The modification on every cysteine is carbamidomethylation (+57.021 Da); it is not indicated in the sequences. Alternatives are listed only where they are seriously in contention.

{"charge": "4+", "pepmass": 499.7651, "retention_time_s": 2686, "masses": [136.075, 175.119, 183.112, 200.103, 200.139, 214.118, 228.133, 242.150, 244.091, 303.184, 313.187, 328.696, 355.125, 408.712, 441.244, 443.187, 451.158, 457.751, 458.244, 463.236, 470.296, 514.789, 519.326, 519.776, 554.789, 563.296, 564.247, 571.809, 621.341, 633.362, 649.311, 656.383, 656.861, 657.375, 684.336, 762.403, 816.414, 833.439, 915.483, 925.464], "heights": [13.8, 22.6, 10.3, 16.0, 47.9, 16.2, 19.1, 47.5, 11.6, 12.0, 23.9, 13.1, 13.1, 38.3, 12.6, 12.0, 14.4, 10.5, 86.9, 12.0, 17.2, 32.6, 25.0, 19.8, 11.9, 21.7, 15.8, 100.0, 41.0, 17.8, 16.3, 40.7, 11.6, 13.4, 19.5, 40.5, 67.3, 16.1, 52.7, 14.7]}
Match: LQAQQDAVNIVCHSK(me2)TR, probable, 85%
Modified residues: dimethylation on K15
Error: -0.3 ppm
Intensity explained: 74%
Protein match: 26S proteasome non-ATPase regulatory subunit 4 (Psmd4, O35226)
Location: 26-42
Taxon: Mus musculus
Observed mass: 1995.031 Da
Stretches of unproven order: L1-Q2, Q5-D6, S14-T16
Assignments: 571.809 (y(9)++); 458.244 (y(7)++); 816.414 (y(6)); 915.483 (y(7)); 200.139 (internal NI-CO); 242.150 (b(2)); 621.341 (y(10)++); 656.383 (y(5)); 408.712 (y(6)++); 514.789 (y(8)++); 519.326 (y(4)); 313.187 (b(3)); 175.119 (y(1)); 563.296 (y(9)-NH3++); 684.336 (b(6)); 228.133 (internal NI); 214.118 (internal VN); 200.103 (internal QA); 328.696 (y(5)++); 441.244 (b(4)); 443.187 (internal AQQD); 656.861 (y(11)++); 244.091 (internal QD)

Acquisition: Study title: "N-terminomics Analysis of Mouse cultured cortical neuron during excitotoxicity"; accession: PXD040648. The sample was obtained from Mus musculus. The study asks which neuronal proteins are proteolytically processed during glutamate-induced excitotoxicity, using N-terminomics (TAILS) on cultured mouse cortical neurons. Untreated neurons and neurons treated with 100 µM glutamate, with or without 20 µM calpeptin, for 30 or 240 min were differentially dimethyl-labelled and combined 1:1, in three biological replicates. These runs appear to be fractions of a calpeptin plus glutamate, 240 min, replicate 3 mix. Conditions of this sample: strain: C57BL/6; material: primary cortical neurons (embryonic, 7 days in vitro); medium: neurobasal medium with B27; extract: N-terminal peptide enrichment (TAILS); fraction: fraction 2. The digest was prepared with trypsin. These are HCD spectra acquired on LTQ Orbitrap.